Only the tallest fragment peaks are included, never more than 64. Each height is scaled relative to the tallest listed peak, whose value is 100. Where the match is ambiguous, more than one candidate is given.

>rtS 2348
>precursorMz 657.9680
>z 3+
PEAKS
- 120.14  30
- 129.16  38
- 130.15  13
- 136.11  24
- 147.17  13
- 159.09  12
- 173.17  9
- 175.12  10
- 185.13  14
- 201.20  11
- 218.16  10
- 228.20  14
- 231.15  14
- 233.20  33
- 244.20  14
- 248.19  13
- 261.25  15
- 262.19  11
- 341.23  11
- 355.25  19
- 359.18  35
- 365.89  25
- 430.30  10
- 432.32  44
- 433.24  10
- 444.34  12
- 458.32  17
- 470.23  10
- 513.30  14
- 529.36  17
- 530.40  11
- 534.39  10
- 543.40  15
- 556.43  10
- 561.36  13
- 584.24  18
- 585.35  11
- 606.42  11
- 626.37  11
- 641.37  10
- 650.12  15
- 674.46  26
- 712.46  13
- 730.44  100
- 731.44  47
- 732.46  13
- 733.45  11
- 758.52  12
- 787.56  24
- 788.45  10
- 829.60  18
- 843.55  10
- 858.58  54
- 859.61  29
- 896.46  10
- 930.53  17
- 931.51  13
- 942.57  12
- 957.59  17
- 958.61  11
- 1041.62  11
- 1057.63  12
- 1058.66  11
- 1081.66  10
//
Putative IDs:
- IFTGDC[Carbamidomethyl]GYQSIPYDHAK 99%
Modifications: carbamidomethylation on C6 | Mass error: -0.6 ppm | Matched intensity: 37% | Backbone bonds with an ion: 9 of 16 | Protein: Multifunctional fusion protein (A0A913YAU2) | Position in protein: 63-79 | Observed mass: 1970.882 Da | Stretches of unproven order: I1-F2, T3-D5, C6-Q9, P12-Y13
Interpreted peaks:
  120.14 Imm-F
  129.16 y(1)-H2O+
  136.11 Imm-Y
  147.17 y(1)+
  218.16 y(2)+
  233.20 a(2)+
  261.25 b(2)+
  355.25 y(3)+
  365.89 y(6)++
  470.23 y(4)+
  534.39 b(5)+
  556.43 b(10)-H2O++
  712.46 y(6)-H2O+
  730.44 y(6)+
  731.44 y(6)+ M+1
  843.55 y(7)+
  930.53 y(8)+

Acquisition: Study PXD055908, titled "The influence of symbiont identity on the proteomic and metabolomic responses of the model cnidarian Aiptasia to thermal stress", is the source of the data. Sample source (organism): Exaiptasia diaphana. Protein cleavage by trypsin. Acquisition details: instrument Orbitrap Fusion Lumos, fragmentation HCD. Expect fragment mass errors of up to 0.5 m/z.